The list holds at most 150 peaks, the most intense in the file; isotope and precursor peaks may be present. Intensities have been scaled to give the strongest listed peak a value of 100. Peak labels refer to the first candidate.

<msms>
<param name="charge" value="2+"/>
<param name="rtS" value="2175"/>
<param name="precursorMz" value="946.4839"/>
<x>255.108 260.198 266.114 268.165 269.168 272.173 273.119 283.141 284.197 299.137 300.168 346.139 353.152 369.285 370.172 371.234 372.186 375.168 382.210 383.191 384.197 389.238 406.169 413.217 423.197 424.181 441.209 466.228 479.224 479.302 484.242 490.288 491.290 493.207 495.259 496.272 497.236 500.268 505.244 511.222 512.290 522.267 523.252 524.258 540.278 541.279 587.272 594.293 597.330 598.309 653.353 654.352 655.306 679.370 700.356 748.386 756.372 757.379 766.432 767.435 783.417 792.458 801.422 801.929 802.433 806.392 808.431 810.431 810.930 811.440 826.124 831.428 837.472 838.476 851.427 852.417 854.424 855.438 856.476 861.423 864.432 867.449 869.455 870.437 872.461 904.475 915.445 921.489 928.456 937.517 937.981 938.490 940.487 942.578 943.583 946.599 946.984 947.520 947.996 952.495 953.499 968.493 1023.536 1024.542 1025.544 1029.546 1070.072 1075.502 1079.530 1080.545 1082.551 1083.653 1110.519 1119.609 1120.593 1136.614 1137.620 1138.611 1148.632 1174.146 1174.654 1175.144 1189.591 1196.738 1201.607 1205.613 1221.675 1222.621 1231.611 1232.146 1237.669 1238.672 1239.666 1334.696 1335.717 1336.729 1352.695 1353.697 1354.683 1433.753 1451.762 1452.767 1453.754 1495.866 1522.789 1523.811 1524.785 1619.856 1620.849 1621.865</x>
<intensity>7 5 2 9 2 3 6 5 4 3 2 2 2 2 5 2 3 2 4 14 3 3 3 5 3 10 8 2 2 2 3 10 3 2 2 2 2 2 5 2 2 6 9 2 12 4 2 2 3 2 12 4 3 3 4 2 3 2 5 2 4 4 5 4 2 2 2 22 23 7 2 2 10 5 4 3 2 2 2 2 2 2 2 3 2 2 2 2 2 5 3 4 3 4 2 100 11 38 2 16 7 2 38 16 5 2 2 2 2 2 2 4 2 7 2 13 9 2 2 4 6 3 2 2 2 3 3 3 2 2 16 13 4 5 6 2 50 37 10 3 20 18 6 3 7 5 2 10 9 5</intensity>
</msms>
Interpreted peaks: 255.108 b3-H2O | 260.198 y2 | 268.165 internal PAV | 269.168 internal PAV isotope | 273.119 b3 | 283.141 internal NPA | 370.172 b4 | 371.234 y3-H2O | 382.210 internal NPAV | 383.191 internal PAVD | 384.197 internal PAVD isotope | 389.238 y3 | 413.217 a5 | 423.197 b5-H2O | 424.181 b5-NH3 | 441.209 b5 | 484.242 internal PAVDT | 490.288 y4 | 491.290 y4 isotope | 522.267 b6-H2O | 523.252 b6-NH3 | 524.258 b6-NH3 isotope | 540.278 b6 | 541.279 b6 isotope | 653.353 y5 | 654.352 y5 isotope | 655.306 b7 | 766.432 y6 | 767.435 y6 isotope | 801.422 y15-H2O 2+ | 801.929 y15-H2O 2+ isotope | 802.433 y15-H2O 2+ 2nd isotope | 810.431 y15 2+ | 810.930 y15 2+ isotope | 837.472 y7 | 838.476 y7 isotope | 851.427 b9-H2O | 852.417 b9-NH3 | 867.449 y16 2+ | 937.981 prec-NH3 2+ | 938.490 prec-NH3 2+ isotope | 952.495 y8 | 953.499 y8 isotope | 1023.536 y9 | 1024.542 y9 isotope | 1025.544 y9 2nd isotope | 1136.614 y10 | 1137.620 y10 isotope | 1237.669 y11 | 1238.672 y11 isotope | 1239.666 y11 2nd isotope | 1334.696 y12-H2O | 1352.695 y12 | 1353.697 y12 isotope | 1433.753 y13-H2O | 1451.762 y13 | 1452.767 y13 isotope | 1522.789 y14 | 1619.856 y15 | 1620.849 y15 isotope | 1621.865 y15 2nd isotope
Best candidate: GTNPAVDTLADALYTELK
Reliability: 50%
Runners-up: GTNPAVDTLADALYTEIK (50%)
Probably mixed in: IGLIGGGQIGGNLALLAVQK (2+, m/z 946.57): 284.197 b3 | 1083.653 y11 | 1196.738 y12 | 1495.866 y16

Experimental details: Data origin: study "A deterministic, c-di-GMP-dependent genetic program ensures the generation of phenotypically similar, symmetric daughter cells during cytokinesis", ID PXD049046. The origin of the sample is Myxococcus xanthus. Conditions of this sample: material: cells; treatment: biotin 100 µM and cephalexin 35 µg/ml; time: 4 h; medium: 1% CTT liquid medium; extract: streptavidin enrichment of biotinylated proteins, on-bead tryptic digest. The peptides come from proteins digested with trypsin. Fragmentation by HCD; spectra measured on Orbitrap Exploris 480.